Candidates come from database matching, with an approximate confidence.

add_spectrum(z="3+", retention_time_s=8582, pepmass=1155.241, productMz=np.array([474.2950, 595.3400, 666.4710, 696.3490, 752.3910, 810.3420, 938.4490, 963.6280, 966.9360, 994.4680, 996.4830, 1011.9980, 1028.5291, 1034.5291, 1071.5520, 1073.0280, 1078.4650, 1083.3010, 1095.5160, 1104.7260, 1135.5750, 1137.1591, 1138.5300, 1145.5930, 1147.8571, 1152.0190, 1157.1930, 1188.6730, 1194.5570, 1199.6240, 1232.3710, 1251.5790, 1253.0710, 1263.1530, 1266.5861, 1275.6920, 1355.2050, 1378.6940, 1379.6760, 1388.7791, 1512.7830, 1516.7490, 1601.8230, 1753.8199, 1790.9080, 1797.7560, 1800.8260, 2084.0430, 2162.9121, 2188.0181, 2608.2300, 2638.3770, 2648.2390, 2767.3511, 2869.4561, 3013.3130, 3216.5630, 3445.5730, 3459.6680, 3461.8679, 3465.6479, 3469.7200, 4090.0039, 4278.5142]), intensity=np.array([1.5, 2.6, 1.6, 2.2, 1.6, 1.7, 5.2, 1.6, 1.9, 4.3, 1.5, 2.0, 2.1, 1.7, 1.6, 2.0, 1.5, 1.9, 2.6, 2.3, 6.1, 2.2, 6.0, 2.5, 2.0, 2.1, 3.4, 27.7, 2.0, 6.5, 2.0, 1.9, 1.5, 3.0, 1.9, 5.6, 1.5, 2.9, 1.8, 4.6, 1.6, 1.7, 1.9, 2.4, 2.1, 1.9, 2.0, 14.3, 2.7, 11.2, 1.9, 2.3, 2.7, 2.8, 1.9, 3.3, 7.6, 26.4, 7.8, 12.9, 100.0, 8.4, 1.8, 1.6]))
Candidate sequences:
1. SGSISYTELQQALSQM(+15.99)GYN(+0.98)LSPQFTQLLVSR (confidence 40%)
2. SGSISYTELQQALSQM(+15.99)GYNLSPQFTQLLVSR as its M+1 isotope (confidence 35%)
3. SGSISYTELQQALSQ(+0.98)M(+15.99)GYNLSPQFTQLLVSR (confidence 10%)
Observed mass: 3462.701 Da
Marked peaks under the best match: 1188.6730 y10 | 1199.6240 y21^2+ | 1135.5750 y20^2+ | 1275.6920 y11 | 938.4490 b9 | 1388.7791 y12 | 1378.6940 b13 | 2648.2390 b24 | 1194.5570 b11 | 2869.4561 y25 | 1516.7490 y26^2+ | 1034.5291 y18-H2O^2+ | 474.2950 y4

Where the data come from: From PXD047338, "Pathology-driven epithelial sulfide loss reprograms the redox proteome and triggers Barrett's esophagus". The origin of the sample is Homo sapiens. Sample conditions: material: esophageal biopsy. The peptides come from proteins digested with trypsin. The experiment used timsTOF Pro 2 as its mass spectrometer.